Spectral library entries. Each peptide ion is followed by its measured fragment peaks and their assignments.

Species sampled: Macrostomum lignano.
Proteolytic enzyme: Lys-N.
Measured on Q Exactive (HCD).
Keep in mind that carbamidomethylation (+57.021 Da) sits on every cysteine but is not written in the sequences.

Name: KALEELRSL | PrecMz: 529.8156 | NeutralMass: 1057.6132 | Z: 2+
           m/z    intensidade     atribuição
============================================
       101.072             44
       101.108             73             a1
       102.056             59         imm(E)
       110.072            115
       115.087             22
       116.071             58
       120.081            146
       129.103            999
       130.050            177
       132.102             24             y1
       133.043             25
       136.076            156
       143.118             31
       147.077            393
       155.118             96
       156.077             25
       157.134             42
       165.055             32
       166.087             25
       169.134             35
       171.113             37
       173.129             29
       175.119             21
       182.082             39
       182.129             54         b2-H2O
       183.113             90         b2-NH3
       183.150             25
       185.129             42
       185.165            100
       195.113             23
       197.129             69
       197.165             56
       200.140             78             b2
       201.124             37         y2-H2O
       210.853             26
       213.124             23       b4-NH3^2
       213.160             74
       215.119             29
       215.139             40
       219.134             24             y2
       233.129             46
       243.134             45
       246.145             22
       253.166             22
       260.161             57
       270.182            161
       295.213             41         b3-H2O
       296.197             34         b3-NH3
       310.212             21
       313.224             33             b3
       317.182             28
       355.271             55
       375.236             44             y3
       473.273             81
       488.320            152             y4
       521.302             74 precursor-NH3^2
       617.363            137             y5
       683.349             32
       728.393             26         y6-H2O
       746.406            245             y6
       817.443             49
       859.490            401             y7
       930.527            473             y8
       940.513             35
Match confidence: 0.99

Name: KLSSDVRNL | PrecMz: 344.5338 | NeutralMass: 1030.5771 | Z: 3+
           m/z    intensidade     atribuição
============================================
       101.108             54             a1
       102.056             39
       110.072             89
       112.087             61     imm(R-NH3)
       115.087             66
       116.071             83
       120.081            123
       129.103            999
       132.102             98             y1
       136.076             57
       140.082             30
       141.066             74
       141.103             31
       143.118             28
       153.102             50
       157.109             56
       159.077             46
       166.087             30
       171.113             83
       173.129             39
       175.119             77
       187.072             30
       187.108             48
       197.165            144
       199.108             29
       201.124             75
       210.306             45
       224.176             71         b2-H2O
       225.160             62         b2-NH3
       229.119             45         y2-NH3
       239.151             82
       242.187            135             b2
       256.177             57
       272.136             97
       275.172             71
       289.162            128
       311.209             32         b3-H2O
       329.218             59             b3
       342.226             47
       370.221            105        int VRN
       371.203             96        int DVR
       385.219            109         y3-NH3
       388.231             60
       388.256             40             a4
       393.728             72           b7^2
       398.240             94         b4-H2O
       402.246            519             y3
       416.251             48             b4
       442.236             33       b8-NH3^2
       450.749             52           b8^2
       451.287             98
       484.289             28         y4-NH3
       501.315            222             y4
       513.268             50         b5-H2O
       531.278            194             b5
       545.269             68
       616.338             28             y5
       631.316             65
       658.353             46
       659.310            106
       660.298             75
       744.401             37
       772.396             52         y7-H2O
       773.384             58         y7-NH3
Match confidence: 0.99

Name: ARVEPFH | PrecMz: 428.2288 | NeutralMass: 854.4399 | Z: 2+
           m/z    intensidade     atribuição
============================================
       101.072             42
       102.056             53         imm(E)
       104.053             51
       110.072            932         imm(H)
       112.088             49     imm(R-NH3)
       113.072             24
       115.087             79
       116.071            131
       120.081            167         imm(F)
       129.103            443
       130.050             36
       133.043             34
       136.076            103
       141.103             25
       143.118             22
       155.118             26
       156.077            999             y1
       166.087             23
       169.098             25
       169.134             22
       173.129             72
       175.119             52
       183.113             21
       183.150             32
       187.108             24
       187.145             32
       195.113             20
       197.129             21
       197.165             23
       200.140             32
       201.124             37      int VE-CO
       209.093             23     int EP-H2O
       210.368             27
       211.119            119         b2-NH3
       217.134             32
       218.150             21
       226.119             38
       227.103             32         int EP
       228.146             63             b2
       228.632             19           b4^2
       229.119             20         int VE
       232.112             22
       235.119             39
       254.162             24
       285.135             19         y2-H2O
       303.146             43             y2
       310.188             30         b3-NH3
       311.681            110
       327.214             28             b3
       374.186             24
       384.700             18
       393.213            159
       393.254             41
       400.199             49             y3
       400.267             24
       420.259             23
       439.230             27         b4-NH3
       456.257            277             b4
       532.263             19
       553.310             58             b5
       596.353             19
       654.361             27
       672.384            416             a6
       700.379            184             b6
Match confidence: 0.99